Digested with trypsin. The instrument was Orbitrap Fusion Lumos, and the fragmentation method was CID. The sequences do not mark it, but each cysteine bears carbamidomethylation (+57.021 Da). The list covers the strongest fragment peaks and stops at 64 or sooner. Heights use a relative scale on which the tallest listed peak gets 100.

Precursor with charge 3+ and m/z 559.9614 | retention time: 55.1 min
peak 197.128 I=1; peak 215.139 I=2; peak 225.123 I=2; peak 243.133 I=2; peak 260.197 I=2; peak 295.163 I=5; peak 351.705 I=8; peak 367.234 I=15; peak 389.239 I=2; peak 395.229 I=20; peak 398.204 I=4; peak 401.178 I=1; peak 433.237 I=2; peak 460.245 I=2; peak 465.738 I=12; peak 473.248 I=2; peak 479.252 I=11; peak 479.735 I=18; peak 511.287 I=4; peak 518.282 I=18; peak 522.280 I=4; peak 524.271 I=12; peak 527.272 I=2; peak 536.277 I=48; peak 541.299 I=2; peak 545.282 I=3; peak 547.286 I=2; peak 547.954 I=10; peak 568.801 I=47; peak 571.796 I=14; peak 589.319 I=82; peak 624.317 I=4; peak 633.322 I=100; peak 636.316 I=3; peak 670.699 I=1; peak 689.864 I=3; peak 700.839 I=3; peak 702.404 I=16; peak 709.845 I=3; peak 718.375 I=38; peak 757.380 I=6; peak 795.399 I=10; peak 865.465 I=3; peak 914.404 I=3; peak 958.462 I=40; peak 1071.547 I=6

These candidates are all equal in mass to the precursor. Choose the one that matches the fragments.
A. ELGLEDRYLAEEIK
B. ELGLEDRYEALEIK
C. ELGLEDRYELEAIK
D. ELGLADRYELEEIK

It's A: ELGLEDRYLAEEIK. Matched ions (b and y): 17 for A, 13 for B, 12 for C and 8 for D.

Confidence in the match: 99%
Annotation:
633.322  y10^2
589.319  y5
536.277  b9-H2O^2
568.801  y9^2
958.462  b8-H2O
718.375  y12^2
395.229  b4-H2O
479.735  b8-H2O^2
518.282  y4
702.404  y6
571.796  b10-H2O^2
524.271  b5-H2O
479.252  y12^3
795.399  b7-H2O
351.705  y6^2
1071.547  b9-H2O
757.380  b13-H2O^2
295.163  y5^2
511.287  y8^2
624.317  y10-H2O^2
398.204  b7-H2O^2
689.864  y11^2
865.465  y7
636.316  b11-H2O^2
709.845  b12^2
545.282  b9^2
700.839  b12-H2O^2
260.197  y2
225.123  b2-H2O
389.239  y3
433.237  y7^2
215.139  a2
460.245  y11^3
243.133  b2
401.178  int EDR